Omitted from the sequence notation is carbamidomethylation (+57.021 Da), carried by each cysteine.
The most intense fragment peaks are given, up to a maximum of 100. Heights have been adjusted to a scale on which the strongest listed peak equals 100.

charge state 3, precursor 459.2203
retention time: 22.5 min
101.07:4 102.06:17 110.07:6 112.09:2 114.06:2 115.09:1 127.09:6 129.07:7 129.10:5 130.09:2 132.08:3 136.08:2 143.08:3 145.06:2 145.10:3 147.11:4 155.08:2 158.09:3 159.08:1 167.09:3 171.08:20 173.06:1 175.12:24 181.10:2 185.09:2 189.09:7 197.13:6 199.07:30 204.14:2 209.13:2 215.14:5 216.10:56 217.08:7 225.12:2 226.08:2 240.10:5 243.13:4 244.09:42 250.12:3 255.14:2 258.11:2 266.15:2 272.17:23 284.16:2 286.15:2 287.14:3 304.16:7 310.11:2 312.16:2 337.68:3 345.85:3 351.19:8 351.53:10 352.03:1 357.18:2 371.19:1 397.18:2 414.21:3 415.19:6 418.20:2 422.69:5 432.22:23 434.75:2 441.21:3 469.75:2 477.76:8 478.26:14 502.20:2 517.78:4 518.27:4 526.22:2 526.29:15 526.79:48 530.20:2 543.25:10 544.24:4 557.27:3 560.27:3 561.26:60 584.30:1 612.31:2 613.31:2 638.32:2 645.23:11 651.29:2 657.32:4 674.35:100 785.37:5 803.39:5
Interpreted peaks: nothing assigned
Candidate peptides: unidentified
Precursor neutral mass: 1374.639 Da

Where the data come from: Sample organism: Mus musculus. Experimental condition: genotype: wild type. Peptides were produced with trypsin as the protease. Fragmentation: HCD; instrument: Q Exactive Plus.